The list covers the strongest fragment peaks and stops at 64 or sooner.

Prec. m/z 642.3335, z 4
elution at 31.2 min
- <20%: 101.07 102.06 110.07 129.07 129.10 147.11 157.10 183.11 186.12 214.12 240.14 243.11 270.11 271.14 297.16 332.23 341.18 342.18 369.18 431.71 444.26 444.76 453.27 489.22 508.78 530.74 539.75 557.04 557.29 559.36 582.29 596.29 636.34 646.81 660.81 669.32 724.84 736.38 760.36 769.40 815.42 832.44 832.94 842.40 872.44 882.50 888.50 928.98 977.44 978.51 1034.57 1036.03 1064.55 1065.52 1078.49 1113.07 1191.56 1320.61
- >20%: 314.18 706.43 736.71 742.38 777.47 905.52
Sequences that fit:
1. GGVGAPGDVLNHEDTLEQAFNIGKK (0.99)
Mods: none
Chemical formula: C111H176N32O38
Monoisotopic mass: 2565.2823 Da
Backbone bonds with an ion: 16 of 24
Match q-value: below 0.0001
Protein: Iron-sulfur flavoprotein-related (MMP0500, Q6LZX3)
Protein positions: 156-180
Observed mass: 2565.305 Da
Labelled peaks:
* 742.38 = y20 3+
* 314.18 = a5
* 777.47 = y7
* 905.52 = y8
* 706.43 = y6
* 1064.55 = y19 2+
* 1034.57 = y9
* 129.10 = y1-H2O
* 214.12 = b3
* 342.18 = b5
* 270.11 = internal PGD
* 1113.07 = y20 2+
* 101.07 = immonium Q
* 928.98 = y16 2+
* 332.23 = y3
* 271.14 = b4
* 872.44 = y15 2+
* 186.12 = a3
* 559.36 = y5
* 369.18 = internal PGDV
* 978.51 = y17 2+
* 157.10 = internal GV
* 1036.03 = y18 2+
* 888.50 = y8-NH3
* 129.07 = internal GA
* 815.42 = y14 2+
* 508.78 = y9-H2O 2+
* 147.11 = y1
* 444.76 = y8-NH3 2+
* 102.06 = immonium E
* 453.27 = y8 2+
* 110.07 = immonium H

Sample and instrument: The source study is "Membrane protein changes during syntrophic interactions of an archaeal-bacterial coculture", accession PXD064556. Organisms in this study: Nitratidesulfovibrio vulgaris str. Hildenborough and Methanococcus maripaludis S2. The sample: material: whole cells; medium: CCMA medium, anaerobic, 37 °C; time: stationary phase. The digestion used trypsin. MS/MS on Orbitrap Exploris 480, fragmentation by HCD.